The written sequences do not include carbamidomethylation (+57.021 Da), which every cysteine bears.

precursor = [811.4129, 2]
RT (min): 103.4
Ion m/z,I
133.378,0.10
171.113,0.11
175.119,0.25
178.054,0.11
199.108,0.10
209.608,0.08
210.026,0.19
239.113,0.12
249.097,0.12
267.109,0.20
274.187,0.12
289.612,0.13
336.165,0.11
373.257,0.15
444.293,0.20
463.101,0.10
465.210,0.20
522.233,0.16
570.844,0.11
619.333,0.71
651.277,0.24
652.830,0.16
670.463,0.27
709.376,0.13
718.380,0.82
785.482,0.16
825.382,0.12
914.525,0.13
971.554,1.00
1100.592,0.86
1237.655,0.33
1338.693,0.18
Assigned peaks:
| m/z | ion |
|---|---|
| 175.119 | y1+ +R |
| 274.187 | y2+ +V |
| 373.257 | y3+ +V |
| 444.293 | y4+ +A |
| 670.463 | y6+ +LL |
| 785.482 | y7+ +D |
| 914.525 | y8+ +E |
| 971.554 | y9+ +G |
| 1100.592 | y10+ +E |
| 1237.655 | y11+ +H |
| 619.333 | y11++ |
| 1338.693 | y12+ +T |
| 718.380 | y13++ +P |
| 522.233 | b5+ |
| 651.277 | b6+ +E |
| 709.376 | y13-H2O++ |
| 171.113 | AV internal |
| 199.108 | PT internal |
| 239.113 | TH internal |
| 249.097 | HE-H2O internal |
| 267.109 | HE internal |
| 336.165 | PTH internal |
| 465.210 | PTHE internal |
Candidate: ADPTHEGEDLLAVVR
How sure: 0.99
Mods: none; Molecular formula: C69H112N20O25; Calculated monoisotopic mass: 1620.8107 Da; Cleavages seen: 12 of 14; Measured neutral mass: 1620.811 Da; Order not fixed by the main ion series: A1-D2

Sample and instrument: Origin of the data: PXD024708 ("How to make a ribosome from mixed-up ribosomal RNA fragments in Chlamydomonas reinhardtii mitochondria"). Biological source: Chlamydomonas reinhardtii. The proteins had been digested by trypsin. Recorded on Q Exactive.